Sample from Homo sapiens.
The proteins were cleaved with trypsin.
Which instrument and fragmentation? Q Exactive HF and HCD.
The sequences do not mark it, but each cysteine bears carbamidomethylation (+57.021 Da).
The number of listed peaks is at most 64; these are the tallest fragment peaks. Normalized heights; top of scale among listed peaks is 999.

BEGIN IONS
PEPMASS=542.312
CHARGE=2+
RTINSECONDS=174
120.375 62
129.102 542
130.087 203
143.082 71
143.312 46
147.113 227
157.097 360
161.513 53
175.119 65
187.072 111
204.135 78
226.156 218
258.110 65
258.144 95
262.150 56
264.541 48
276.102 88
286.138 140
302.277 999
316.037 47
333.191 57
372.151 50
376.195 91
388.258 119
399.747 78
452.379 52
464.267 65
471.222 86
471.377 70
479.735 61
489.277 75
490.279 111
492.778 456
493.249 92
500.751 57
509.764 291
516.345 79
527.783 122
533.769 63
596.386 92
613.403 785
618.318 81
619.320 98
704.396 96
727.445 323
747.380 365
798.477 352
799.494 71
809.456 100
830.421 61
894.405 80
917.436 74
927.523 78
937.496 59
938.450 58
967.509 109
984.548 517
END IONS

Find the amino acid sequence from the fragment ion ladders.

The precursor's neutral mass is 1082.609 Da, given m/z 542.312 and charge 2+.

Series: y; read from: C-terminus; start: water plus a proton (19.018):
y1 147.113: +128.095 = K
y3 388.258: +241.145 = a gap consistent with L/I + Q
y4 516.345: +128.087 = K
y5 613.403: +97.058 = P
y6 727.445: +114.042 = N
y7 798.477: +71.032 = A
y8 927.523: +129.046 = E
y9 984.548: +57.025 = G
Delta mass, final y ion to intact peptide (MH+): 99.07 = V

With a proton (1.007) as the starting point, the b ladder from the N-terminus reads:
b 157.097: +156.090 = a gap consistent with R, or G + V
b 286.138: +129.041 = E
b 471.222: +185.084 = a gap consistent with A + N, or G + Q
b 809.456: +338.234 = a gap (residues unknown)
b 937.496: +128.040 = Q
Gap between the last b ion and the whole peptide (MH+, less water): 128.11 = K

From b 809.456, y 388.258 and the neutral mass: 113.09 = L/I

For the matched peptide, VGEANPKLQK, the calculated mass is 1082.608 Da. The mass differences alone cannot distinguish L from I.

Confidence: near certain
Peak assignments: y1 (147.113); y3 (388.258); y4 (516.345); y5 (613.403); y6 (727.445); y7 (798.477); y7^2 (399.747); y8 (927.523); y8^2 (464.267); y9 (984.548); y9^2 (492.778); b2 (157.097); b3 (286.138); b5 (471.222); b8 (809.456); b9 (937.496); y1-17 (130.087); y5-17 (596.386); y9-17 (967.509); a2 (129.102); a3 (258.144); GE internal (187.072); PK internal (226.156); GEA internal (258.110); GEAN internal (372.151)